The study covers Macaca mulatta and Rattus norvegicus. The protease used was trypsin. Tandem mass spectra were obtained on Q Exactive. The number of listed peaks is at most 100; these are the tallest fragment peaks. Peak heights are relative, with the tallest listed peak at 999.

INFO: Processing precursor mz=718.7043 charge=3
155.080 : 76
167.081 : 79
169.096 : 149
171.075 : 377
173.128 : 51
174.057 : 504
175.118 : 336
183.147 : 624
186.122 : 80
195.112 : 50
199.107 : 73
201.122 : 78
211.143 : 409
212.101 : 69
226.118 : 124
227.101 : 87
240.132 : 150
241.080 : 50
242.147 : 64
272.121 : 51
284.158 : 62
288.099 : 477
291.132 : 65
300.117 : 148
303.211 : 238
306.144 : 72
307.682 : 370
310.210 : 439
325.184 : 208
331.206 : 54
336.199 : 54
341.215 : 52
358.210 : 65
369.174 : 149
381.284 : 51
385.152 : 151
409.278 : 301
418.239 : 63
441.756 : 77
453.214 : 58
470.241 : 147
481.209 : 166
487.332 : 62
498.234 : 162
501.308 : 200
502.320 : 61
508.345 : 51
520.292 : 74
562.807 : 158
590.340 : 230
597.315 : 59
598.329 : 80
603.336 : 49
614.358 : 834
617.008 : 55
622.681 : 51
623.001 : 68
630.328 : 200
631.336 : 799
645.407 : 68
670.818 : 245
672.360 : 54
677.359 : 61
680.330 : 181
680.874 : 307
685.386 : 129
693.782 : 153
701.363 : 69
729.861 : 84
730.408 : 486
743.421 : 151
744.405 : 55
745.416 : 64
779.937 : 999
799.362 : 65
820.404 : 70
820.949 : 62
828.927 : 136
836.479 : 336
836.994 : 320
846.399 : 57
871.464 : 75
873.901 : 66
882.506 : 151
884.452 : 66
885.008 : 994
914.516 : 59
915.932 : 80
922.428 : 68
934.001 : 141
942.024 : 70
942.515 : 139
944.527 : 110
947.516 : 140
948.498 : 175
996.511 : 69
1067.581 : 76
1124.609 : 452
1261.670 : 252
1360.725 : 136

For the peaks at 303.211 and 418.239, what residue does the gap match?
The residue mass of aspartate (D) is 115.027, which matches the gap of 115.028.

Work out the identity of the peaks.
{"y(2) +RK": 303.211, "y(3) +D": 418.239, "y(13)^2": 680.330, "y(14)^2 +V": 729.861, "y(16)^2 +VV": 828.927, "y(18)^2 +PI": 934.001, "y(18)^3": 623.001, "b(1) +(+42.01)-M": 174.057, "b(2) +N": 288.099, "b(3) +P": 385.152, "b(4) +I": 498.234, "y(8)-H3PO4": 882.506, "y(8)-H3PO4^2": 441.756, "y(11)-H3PO4": 1067.581, "y(12)-H3PO4": 1124.609, "y(12)-H3PO4^2": 562.807, "y(13)-H3PO4": 1261.670, "y(13)-H3PO4^2": 631.336, "y(14)-H3PO4": 1360.725, "y(14)-H3PO4^2": 680.874, "y(15)-H3PO4^2": 730.408, "y(16)-H3PO4^2": 779.937, "y(16)-NH3^2": 820.404, "y(17)-H3PO4^2": 836.479, "y(18)-H3PO4^2": 885.008, "y(19)-H3PO4^2": 942.024, "b(4)-NH3": 481.209, "a(4)": 470.241, "GP internal": 155.080, "PI-CO internal": 183.147, "PI internal": 211.143, "NP internal": 212.101, "AGP internal": 226.118, "PIV internal": 310.210, "NPI internal": 325.184, "VVH internal": 336.199, "PIVV internal": 409.278, "PIVVV internal": 508.345, "PIVVVH internal": 645.407}

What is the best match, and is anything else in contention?
(+42.01)-MNPIVVVHGGGAGPIS(+79.97)KDRK
Chance of being right: 99%
Alternative assignments: nothing close